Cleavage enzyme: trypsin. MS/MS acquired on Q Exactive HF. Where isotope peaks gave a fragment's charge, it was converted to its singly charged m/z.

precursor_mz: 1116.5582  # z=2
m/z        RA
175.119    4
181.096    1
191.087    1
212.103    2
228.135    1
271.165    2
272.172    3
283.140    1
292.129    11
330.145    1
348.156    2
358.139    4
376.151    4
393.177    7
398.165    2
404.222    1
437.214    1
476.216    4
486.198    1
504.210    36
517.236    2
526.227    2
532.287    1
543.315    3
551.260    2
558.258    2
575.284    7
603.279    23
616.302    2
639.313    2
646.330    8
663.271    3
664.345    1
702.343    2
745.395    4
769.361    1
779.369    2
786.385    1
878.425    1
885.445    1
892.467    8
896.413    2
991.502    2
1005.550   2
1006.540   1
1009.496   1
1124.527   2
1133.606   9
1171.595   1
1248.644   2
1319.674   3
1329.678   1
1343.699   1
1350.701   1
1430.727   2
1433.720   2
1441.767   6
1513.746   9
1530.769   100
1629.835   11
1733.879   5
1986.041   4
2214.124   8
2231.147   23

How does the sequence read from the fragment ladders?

Neutral mass 2231.102 Da (precursor m/z 1116.5582, 2+).

y series, C-terminal end first, starting from the mass of water plus a proton (19.018):
y1 175.119: +156.101 = R
y3 404.222: +229.103 = a mass that would fit Q + T
y4 532.287: +128.065 = Q
y5 646.330: +114.043 = N
y6 745.395: +99.065 = V
y7 892.467: +147.072 = F
y8 1005.550: +113.083 = L/I
y9 1133.606: +128.056 = Q
y10 1248.644: +115.038 = D
y11 1319.674: +71.030 = A
y12 1433.720: +114.046 = N
y13 1530.769: +97.049 = P
y14 1629.835: +99.066 = V
Beyond the last y ion, up to the whole peptide (MH+): 602.27 = an unassigned stretch

b ladder from the N-terminus, baseline proton = 1.007:
b? 376.151: +375.144 = an unassigned stretch
b? 504.210: +128.059 = Q
b? 603.279: +99.069 = V
b? 702.343: +99.064 = V

From these steps alone: <375.144>QVVPNADQLFVNQ<229.103>R. L stands for leucine or isoleucine, which have the same mass.

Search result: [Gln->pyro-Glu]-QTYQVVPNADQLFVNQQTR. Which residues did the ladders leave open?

- [Gln->pyro-Glu]-QTY: calculated 375.143, observed 375.144
- QT: calculated 229.106, observed 229.103
Peptide mass: 2231.097 Da (calculated).

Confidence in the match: 99%
Explained peaks: 175.119 [y1], 404.222 [y3], 532.287 [y4], 646.330 [y5], 745.395 [y6], 892.467 [y7], 1005.550 [y8], 1133.606 [y9], 1248.644 [y10], 1319.674 [y11], 1433.720 [y12], 1530.769 [y13], 1629.835 [y14], 376.151 [b3], 504.210 [b4], 603.279 [b5], 702.343 [b6], 616.302 [y10-NH3++], 1513.746 [y13-NH3], 358.139 [b3-H2O], 486.198 [b4-H2O], 896.413 [b8-NH3], 348.156 [a3], 476.216 [a4], 575.284 [a5], 212.103 [internal PN], 228.135 [internal QV], 283.140 [internal PNA], 292.129 [internal YQ], 393.177 [internal TYQ], 398.165 [internal PNAD], 526.227 [internal PNADQ], 639.313 [internal PNADQL]